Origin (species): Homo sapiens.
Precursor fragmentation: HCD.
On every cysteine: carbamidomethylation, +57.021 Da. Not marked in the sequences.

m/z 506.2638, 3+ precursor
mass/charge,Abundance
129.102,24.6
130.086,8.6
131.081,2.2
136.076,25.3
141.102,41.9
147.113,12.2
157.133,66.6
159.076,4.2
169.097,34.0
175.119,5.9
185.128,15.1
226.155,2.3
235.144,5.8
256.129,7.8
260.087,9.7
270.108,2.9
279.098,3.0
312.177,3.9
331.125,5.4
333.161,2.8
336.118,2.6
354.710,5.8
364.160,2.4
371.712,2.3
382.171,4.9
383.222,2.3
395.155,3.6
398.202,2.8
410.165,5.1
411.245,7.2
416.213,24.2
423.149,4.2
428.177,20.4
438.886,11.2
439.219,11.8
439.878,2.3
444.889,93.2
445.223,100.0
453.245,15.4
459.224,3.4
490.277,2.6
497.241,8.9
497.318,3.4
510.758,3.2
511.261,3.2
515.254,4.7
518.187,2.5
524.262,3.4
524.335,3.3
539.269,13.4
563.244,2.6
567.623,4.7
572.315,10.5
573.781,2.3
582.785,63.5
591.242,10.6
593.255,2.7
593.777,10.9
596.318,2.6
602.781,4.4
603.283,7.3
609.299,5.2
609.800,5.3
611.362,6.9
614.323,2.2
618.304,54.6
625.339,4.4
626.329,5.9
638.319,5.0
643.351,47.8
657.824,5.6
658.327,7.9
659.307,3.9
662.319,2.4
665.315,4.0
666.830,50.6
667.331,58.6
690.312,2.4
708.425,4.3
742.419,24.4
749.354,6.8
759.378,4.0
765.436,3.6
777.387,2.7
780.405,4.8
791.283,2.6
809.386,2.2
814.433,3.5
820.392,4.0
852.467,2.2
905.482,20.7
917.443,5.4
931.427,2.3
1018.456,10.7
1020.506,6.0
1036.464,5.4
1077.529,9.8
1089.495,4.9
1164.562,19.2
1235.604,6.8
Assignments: 147.113 = y1 +K; 416.213 = y4 +PGD; 572.315 = y5 +R; 643.351 = y6 +A; 742.419 = y7 +V; 371.712 = y7^2; 905.482 = y8 +Y; 453.245 = y8^2; 1020.506 = y9 +D; 510.758 = y9^2; 1077.529 = y10 +G; 539.269 = y10^2; 1164.562 = y11 +S; 582.785 = y11^2; 1235.604 = y12 +A; 618.304 = y12^2; 666.830 = y13^2 +P; 444.889 = y13^3; 185.128 = b2 +AI; 129.102 = y1-H2O; 130.086 = y1-NH3; 398.202 = y4-H2O; 625.339 = y6-H2O; 626.329 = y6-NH3; 573.781 = y11-H2O^2; 609.299 = y12-H2O^2; 657.824 = y13-H2O^2; 157.133 = a2; 131.081 = int. AS-CO; 141.102 = int. PA-CO; 159.076 = int. AS; 169.097 = int. PA; 256.129 = int. PAS; 260.087 = int. SGD; 270.108 = int. PGD; 279.098 = int. DY; 331.125 = int. ASGD; 336.118 = int. GDY; 423.149 = int. SGDY; 428.177 = int. PASGD; 490.277 = int. YVAR; 591.242 = int. PASGDY; 136.076 = Imm-Y; 445.223 = y13^3 isotope; 511.261 = y9^2 isotope; 609.800 = y12-H2O^2 isotope; 658.327 = y13-H2O^2 isotope; 667.331 = y13^2 isotope
Suggested sequence: AIPASGDYVARPGDK (almost certain)
Modifications: none
Molecular formula: C66H105N19O22
Calculated mass: 1515.7682 Da
Share of listed intensity explained: 80%
From protein: SAGA-associated factor 29 (SGF29, Q96ES7)
Species: Homo sapiens
Stretches of unproven order: A1-I2, P12-D14